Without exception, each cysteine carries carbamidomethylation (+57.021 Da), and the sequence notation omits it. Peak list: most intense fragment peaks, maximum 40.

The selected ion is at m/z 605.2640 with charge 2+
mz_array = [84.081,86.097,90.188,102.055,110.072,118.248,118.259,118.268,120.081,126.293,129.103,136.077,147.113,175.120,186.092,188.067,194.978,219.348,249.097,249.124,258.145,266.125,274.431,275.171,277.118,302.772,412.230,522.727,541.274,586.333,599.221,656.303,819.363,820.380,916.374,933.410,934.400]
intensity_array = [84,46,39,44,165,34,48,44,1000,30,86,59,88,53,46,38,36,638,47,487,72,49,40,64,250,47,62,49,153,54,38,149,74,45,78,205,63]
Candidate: FENYDEHQK
Est. probability: 99%
PTMs: none; Theoretical neutral mass: 1208.5098 Da; Precursor mass error: +3.0 ppm; Bond coverage: 7 of 8; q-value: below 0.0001; From protein: Carbonic anhydrase (CAH7, Q9VH26); Organism: Drosophila melanogaster; Order not shown by the fragments: F1-E2
Marked peaks:
147.11 → y1
275.17 → y2
412.23 → y3
541.27 → y4
656.30 → y5
819.36 → y6
933.41 → y7
277.12 → b2
129.10 → y1-H2O
258.15 → y2-NH3
916.37 → y7-NH3
522.73 → y8-H2O 2+
249.12 → a2
266.13 → HQ internal
84.08 → imm. K-NH3
102.06 → imm. E
110.07 → imm. H
120.08 → imm. F
136.08 → imm. Y

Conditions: This sample is of Drosophila melanogaster origin. Sample details: material: flight muscle. The proteins were cleaved with trypsin. The spectra come from Q Exactive HF, and fragmentation was by HCD.